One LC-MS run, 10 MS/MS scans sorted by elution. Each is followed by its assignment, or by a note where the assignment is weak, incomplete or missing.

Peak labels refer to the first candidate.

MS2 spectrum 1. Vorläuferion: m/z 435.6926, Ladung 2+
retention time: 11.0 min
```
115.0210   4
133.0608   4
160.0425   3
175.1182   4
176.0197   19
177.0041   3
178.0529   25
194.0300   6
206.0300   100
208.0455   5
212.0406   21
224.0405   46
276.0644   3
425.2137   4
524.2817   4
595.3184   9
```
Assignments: 175.12 = y1 +R, 425.21 = y3 +YS, 524.28 = y4 +V, 595.32 = y5 +A, 276.06 = b2 +DC(+57.02)
Proposed peptide: DC(+57.02)AVYSR
Confidence in the match: 0.85
Other contenders: none of these (prob. 0.15)
Explained intensity: 9%

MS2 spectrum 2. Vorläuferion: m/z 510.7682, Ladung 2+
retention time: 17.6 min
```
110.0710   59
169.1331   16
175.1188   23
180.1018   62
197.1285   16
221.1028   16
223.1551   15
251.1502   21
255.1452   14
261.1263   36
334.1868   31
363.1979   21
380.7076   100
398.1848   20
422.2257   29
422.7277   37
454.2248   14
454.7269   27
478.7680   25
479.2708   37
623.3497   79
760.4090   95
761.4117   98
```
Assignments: 175.12 = y1 +R, 363.20 = y3 +ST, 623.35 = y5 +LF, 760.41 = y6 +H, 380.71 = y6++, 454.22 = y7++ +M(+15.99), 261.13 = b2 +IM(+15.99), 398.18 = b3 +H, 422.23 = y7-CH4SO++, 197.13 = b2-CH4SO, 334.19 = b3-CH4SO, 478.77 = prec-CH4SO++, 223.16 = internal HL-CO, 251.15 = internal HL, 110.07 = immonium H
Proposed peptide: IM(+15.99)HLFSTR
Confidence in the match: 0.99
Explained intensity: 66%

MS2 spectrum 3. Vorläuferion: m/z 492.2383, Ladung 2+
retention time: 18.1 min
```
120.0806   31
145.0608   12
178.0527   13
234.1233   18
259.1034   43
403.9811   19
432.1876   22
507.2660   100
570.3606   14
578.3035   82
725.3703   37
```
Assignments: 507.27 = y4, 578.30 = y5 +A, 725.37 = y6 +F, 145.06 = b2 +SG, 259.10 = b3 +N, 120.08 = immonium F
Proposed peptide: SGNFAGFRQ
Confidence in the match: 0.99
Explained intensity: 78%

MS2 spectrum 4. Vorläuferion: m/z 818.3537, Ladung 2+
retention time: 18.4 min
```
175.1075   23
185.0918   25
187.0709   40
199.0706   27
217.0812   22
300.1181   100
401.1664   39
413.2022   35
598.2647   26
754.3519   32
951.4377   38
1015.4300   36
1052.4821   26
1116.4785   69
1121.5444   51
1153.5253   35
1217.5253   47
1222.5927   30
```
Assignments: 598.26 = y4, 754.35 = y6 +GV, 1015.43 = y8 +C(+57.02)T, 1116.48 = y9 +T, 1217.53 = y10 +T, 217.08 = b2 +DT, 951.44 = y8-CH4SO, 1052.48 = y9-CH4SO, 1153.53 = y10-CH4SO, 199.07 = b2-H2O, 300.12 = b3-H2O, 401.17 = b4-H2O
Proposed peptide: DTTTTTC(+57.02)TGVEM(+15.99)FR
Confidence in the match: 0.85
Other contenders: none of these (prob. 0.15)
Explained intensity: 71%

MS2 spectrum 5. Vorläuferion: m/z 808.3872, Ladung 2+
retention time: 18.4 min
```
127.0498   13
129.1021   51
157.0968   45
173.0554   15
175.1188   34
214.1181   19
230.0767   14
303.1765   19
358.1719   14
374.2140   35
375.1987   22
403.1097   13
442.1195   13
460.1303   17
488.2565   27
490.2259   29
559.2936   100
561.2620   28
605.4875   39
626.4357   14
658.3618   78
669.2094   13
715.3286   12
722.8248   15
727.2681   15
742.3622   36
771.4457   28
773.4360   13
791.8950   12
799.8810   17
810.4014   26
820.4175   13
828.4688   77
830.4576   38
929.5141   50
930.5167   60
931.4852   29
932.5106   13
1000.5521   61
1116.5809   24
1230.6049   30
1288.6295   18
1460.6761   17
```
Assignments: 175.12 = y1 +R, 303.18 = y2 +Q, 374.21 = y3 +A, 488.26 = y4 +N, 559.29 = y5 +A, 658.36 = y6 +V, 771.45 = y7 +L, 828.47 = y8 +G, 929.51 = y9 +T, 1000.55 = y10 +A, 1230.60 = y12 +N(+0.98)D, 157.10 = b2 +GV, 214.12 = b3 +G, 129.10 = a2, 173.06 = internal GN(+0.98), 230.08 = internal GN(+0.98)G, 403.11 = internal N(+0.98)GN(+0.98)D
Proposed peptide: GVGN(+0.98)GN(+0.98)DATGLVANAQR
Confidence in the match: 0.85
Other contenders: none of these (prob. 0.15)
Explained intensity: 55%

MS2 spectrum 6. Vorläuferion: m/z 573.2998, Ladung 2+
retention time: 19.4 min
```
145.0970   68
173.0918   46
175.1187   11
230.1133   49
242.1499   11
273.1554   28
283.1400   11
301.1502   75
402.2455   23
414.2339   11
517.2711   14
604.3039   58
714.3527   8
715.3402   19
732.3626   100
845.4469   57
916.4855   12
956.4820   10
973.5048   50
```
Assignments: 175.12 = y1 +R, 402.25 = y3 +IN, 517.27 = y4 +D, 604.30 = y5 +S, 732.36 = y6 +Q, 845.45 = y7 +I, 916.49 = y8 +A, 973.50 = y9 +G, 173.09 = b2 +TA, 230.11 = b3 +G, 301.15 = b4 +A, 414.23 = b5 +I, 714.35 = y6-H2O, 715.34 = y6-NH3, 956.48 = y9-NH3, 283.14 = b4-H2O, 145.10 = a2, 273.16 = a4, 242.15 = internal IQ
Proposed peptide: TAGAIQSDINR
Confidence in the match: 0.99
Explained intensity: 100%

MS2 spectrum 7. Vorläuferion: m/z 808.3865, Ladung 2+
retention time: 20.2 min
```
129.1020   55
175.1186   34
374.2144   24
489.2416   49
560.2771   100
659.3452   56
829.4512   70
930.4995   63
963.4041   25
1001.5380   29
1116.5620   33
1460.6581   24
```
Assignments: 175.12 = y1 +R, 374.21 = y3 +AQ, 489.24 = y4 +N(+0.98), 560.28 = y5 +A, 659.35 = y6 +V, 829.45 = y8 +GL, 930.50 = y9 +T, 1001.54 = y10 +A, 1116.56 = y11 +D, 129.10 = a2
Proposed peptide: GVGN(+0.98)GNDATGLVAN(+0.98)AQR
Confidence in the match: 0.75
Other contenders: GVGNGN(+0.98)DATGLVAN(+0.98)AQR (prob. 0.10); GVGN(+0.98)GNDATGLVANAQ(+0.98)R (prob. 0.05)
These differ only in where the modification sits.

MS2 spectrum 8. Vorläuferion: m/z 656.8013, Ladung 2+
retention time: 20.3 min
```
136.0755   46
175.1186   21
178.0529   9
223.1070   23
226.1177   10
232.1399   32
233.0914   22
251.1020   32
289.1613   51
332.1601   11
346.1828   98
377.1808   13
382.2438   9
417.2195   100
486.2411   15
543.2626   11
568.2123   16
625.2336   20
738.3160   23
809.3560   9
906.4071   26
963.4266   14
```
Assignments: 175.12 = y1 +R, 232.14 = y2 +G, 289.16 = y3 +G, 346.18 = y4 +G, 417.22 = y5 +A, 568.21 = y6 +C(+47.98), 625.23 = y7 +G, 738.32 = y8 +L, 809.36 = y9 +A, 906.41 = y10 +P, 963.43 = y11 +G, 251.10 = b2 +YS, 233.09 = b2-H2O, 332.16 = b3-H2O, 223.11 = a2, 226.12 = internal GPA, 136.08 = immonium Y
Proposed peptide: YSVGPALGC(+47.98)AGGGR
Confidence in the match: 0.90
Explained intensity: 91%

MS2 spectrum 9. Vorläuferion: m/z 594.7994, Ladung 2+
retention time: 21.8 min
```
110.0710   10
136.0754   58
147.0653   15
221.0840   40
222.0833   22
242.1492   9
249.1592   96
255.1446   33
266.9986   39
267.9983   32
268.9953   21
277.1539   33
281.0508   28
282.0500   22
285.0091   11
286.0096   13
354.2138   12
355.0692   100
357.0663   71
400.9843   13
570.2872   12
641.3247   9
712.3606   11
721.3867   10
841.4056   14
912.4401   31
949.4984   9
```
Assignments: 255.14 = y2 +HV, 354.21 = y3 +V, 570.29 = y5 +SQ(+0.98), 641.32 = y6 +A, 712.36 = y7 +A, 841.41 = y8 +Q(+0.98), 912.44 = y9 +A, 277.15 = b2 +YI, 249.16 = a2, 110.07 = immonium H, 136.08 = immonium Y
Proposed peptide: YIAQ(+0.98)AASQ(+0.98)VHV
Confidence in the match: 0.99
Explained intensity: 41%

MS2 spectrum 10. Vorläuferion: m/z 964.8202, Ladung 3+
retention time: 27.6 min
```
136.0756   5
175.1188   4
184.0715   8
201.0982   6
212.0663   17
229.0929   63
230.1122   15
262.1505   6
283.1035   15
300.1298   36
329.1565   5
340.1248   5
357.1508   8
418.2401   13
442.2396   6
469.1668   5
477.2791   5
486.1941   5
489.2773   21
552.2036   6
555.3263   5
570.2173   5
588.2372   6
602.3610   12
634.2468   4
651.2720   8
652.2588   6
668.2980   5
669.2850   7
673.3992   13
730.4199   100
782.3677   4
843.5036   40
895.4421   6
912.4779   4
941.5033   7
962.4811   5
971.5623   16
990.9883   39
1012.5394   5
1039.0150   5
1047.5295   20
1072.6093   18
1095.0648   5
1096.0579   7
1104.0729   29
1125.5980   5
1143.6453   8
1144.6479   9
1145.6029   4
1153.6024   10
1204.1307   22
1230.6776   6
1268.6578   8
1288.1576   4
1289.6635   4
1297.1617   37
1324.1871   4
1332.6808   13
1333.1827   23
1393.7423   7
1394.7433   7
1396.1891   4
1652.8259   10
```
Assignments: 175.12 = y1 +R, 262.15 = y2 +S, 418.24 = y4 +GV, 489.28 = y5 +A, 602.36 = y6 +L, 673.40 = y7 +A, 730.42 = y8 +G, 843.50 = y9 +I, 971.56 = y10 +Q, 1072.61 = y11 +T, 1143.65 = y12 +A, 1230.68 = y13 +S, 1393.74 = y14 +Y, 1652.83 = y17 +GSD, 962.48 = y19++ +RN(+0.98), 990.99 = y20++ +G, 1047.53 = y21++ +L, 1104.07 = y22++ +L, 1153.60 = y23++ +V, 1204.13 = y24++ +T, 1268.66 = y25++ +E, 1297.16 = y26++ +G, 1332.68 = y27++ +A, 229.09 = b2 +NN, 300.13 = b3 +A, 357.15 = b4 +G, 486.19 = b5 +E, 912.48 = b9, 1125.60 = b11 +GR, 477.28 = y10-H2O++, 1039.02 = y21-NH3++, 1095.06 = y22-H2O++, 1288.16 = y26-H2O++, 212.07 = b2-NH3, 283.10 = b3-NH3, 340.12 = b4-NH3, 469.17 = b5-NH3, 570.22 = b6-NH3, 668.30 = b7-H2O, 669.29 = b7-NH3, 782.37 = b8-NH3, 895.44 = b9-NH3, 201.10 = a2, 329.16 = a4, 230.11 = internal TQ, 442.24 = internal LGRN(+0.98), 136.08 = immonium Y, 1144.65 = y12 13C, 1333.18 = y27++ 13C, 1394.74 = y14 13C
Proposed peptide: NNAGETVLLGRN(+0.98)GSDYSATQIGALAGVSR
Confidence in the match: 0.95
Explained intensity: 91%

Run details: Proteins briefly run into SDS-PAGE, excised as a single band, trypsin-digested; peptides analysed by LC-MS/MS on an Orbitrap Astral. Sample details: material: biological traces on historical clothing; extract: SDS-PAGE single band, trypsin digest. For digestion, trypsin was used. Instrument used: Orbitrap Astral.